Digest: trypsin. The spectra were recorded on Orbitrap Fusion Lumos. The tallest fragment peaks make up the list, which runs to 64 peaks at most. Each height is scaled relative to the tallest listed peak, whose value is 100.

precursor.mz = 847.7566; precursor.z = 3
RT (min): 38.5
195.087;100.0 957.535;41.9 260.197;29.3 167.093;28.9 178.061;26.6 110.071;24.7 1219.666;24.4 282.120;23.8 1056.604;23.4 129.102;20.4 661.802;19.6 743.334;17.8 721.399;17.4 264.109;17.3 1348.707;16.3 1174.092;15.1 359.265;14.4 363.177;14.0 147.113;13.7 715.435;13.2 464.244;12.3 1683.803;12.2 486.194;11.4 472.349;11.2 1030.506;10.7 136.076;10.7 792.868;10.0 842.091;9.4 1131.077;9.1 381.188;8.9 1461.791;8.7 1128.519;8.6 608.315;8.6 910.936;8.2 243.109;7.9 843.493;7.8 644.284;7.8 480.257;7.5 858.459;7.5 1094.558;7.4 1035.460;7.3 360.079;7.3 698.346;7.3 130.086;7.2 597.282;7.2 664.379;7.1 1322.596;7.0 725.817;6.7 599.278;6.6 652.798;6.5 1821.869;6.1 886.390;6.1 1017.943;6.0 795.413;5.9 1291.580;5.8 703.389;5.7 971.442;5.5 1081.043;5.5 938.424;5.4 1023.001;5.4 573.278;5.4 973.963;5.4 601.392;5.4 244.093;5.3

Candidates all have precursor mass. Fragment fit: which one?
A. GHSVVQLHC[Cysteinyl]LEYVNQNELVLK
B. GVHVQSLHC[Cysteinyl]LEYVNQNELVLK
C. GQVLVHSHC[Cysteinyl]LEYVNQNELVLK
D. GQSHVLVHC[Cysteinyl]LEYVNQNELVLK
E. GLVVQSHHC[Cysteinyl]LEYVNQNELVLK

The answer is A.

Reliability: 90%
Explained peaks: Imm-H 110.071 | y(1)-H2O 129.102 | y(1)-NH3 130.086 | Imm-Y 136.076 | y(1) 147.113 | a(2) 167.093 | b(2) 195.087 | NQ internal 243.109 | NE internal 244.093 | y(2) 260.197 | b(3)-H2O 264.109 | b(3) 282.120 | y(3) 359.265 | HC[Cysteinyl] internal 360.079 | b(4)-H2O 363.177 | b(4) 381.188 | y(4) 472.349 | b(5) 480.257 | NQNE internal 486.194 | b(10)++ 597.282 | y(5) 601.392 | b(6) 608.315 | b(11)-H2O++ 652.798 | b(11)++ 661.802 | b(7)-H2O 703.389 | y(6) 715.435 | b(7) 721.399 | b(12)++ 743.334 | b(13)++ 792.868 | y(7) 843.493 | b(8) 858.459 | y(14)++ 910.936 | y(8) 957.535 | y(16)-NH3++ 1023.001 | b(17)++ 1035.460 | y(9) 1056.604 | y(17)++ 1081.043 | y(19)++ 1174.092 | y(10) 1219.666 | b(11) 1322.596 | y(11) 1348.707 | y(12) 1461.791 | y(13) 1683.803